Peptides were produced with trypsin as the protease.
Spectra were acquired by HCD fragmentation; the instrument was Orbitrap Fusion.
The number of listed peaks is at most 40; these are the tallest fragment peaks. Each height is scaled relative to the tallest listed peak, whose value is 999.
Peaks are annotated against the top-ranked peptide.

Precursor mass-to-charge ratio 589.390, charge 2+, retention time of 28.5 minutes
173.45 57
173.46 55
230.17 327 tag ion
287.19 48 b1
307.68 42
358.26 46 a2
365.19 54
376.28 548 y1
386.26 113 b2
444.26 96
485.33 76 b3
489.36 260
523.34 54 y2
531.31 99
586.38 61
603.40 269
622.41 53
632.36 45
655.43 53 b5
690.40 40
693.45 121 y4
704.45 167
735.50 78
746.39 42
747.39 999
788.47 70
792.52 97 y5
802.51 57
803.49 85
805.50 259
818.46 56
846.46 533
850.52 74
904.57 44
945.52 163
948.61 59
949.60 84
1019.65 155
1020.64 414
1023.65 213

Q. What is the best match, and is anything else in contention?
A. [TMT6plex]-GVVGLFK[TMT6plex], probability 0.98

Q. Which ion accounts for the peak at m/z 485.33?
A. m/z 485.33 represents b3, namely the first 3 residues (GVV), charge 1+.

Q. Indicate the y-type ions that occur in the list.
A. y1, y2, y4 and y5.